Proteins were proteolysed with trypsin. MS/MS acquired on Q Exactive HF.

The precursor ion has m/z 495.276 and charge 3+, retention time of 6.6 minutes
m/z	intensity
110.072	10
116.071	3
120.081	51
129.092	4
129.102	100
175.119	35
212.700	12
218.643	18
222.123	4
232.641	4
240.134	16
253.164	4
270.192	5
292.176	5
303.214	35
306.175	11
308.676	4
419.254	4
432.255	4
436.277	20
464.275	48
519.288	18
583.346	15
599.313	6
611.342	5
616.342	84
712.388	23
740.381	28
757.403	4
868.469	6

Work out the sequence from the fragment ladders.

The 3+ precursor ion, m/z 495.276, has neutral mass 1482.806 Da.

y fragments, read from the C-terminus, starting with one water and one proton (19.018):
y1 175.119: +156.101 = R
y2 303.214: +128.095 = K
y3 432.255: +129.041 = E
y4 519.288: +87.033 = S
y5 616.342: +97.054 = P
From the final y ion to the full peptide (MH+): 867.47 = an open gap

For the b series, read from the N-terminus and start from a proton (1.007):
b2 270.192: +269.185 = possibly L/I + R (order not shown)
b4 464.275: +194.083 = possibly G + H (order not shown)
b5 611.342: +147.067 = F
b6 740.381: +129.039 = E
b7 868.469: +128.088 = K

The steps fix <gap 269.185><gap 194.083>FEKPSEKR, where a mass stands for residues that they leave open.

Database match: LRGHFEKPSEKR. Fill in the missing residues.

269.185 = LR (calculated 269.185)
194.083 = GH (calculated 194.080)
Total: 1482.806 Da calculated, 1482.806 Da from the precursor.

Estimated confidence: firm, 99%
Annotation: immonium H 110.07; immonium F 120.08; y1 175.12; b4²⁺ 232.64; b2-NH3 253.16; b2 270.19; y2 303.21; b5²⁺ 306.18; y5²⁺ 308.68; y3 432.26; a4 436.28; b4 464.28; y4 519.29; a5 583.35; y5-NH3 599.31; b5 611.34; y5 616.34; a6 712.39; b6 740.38; b7 868.47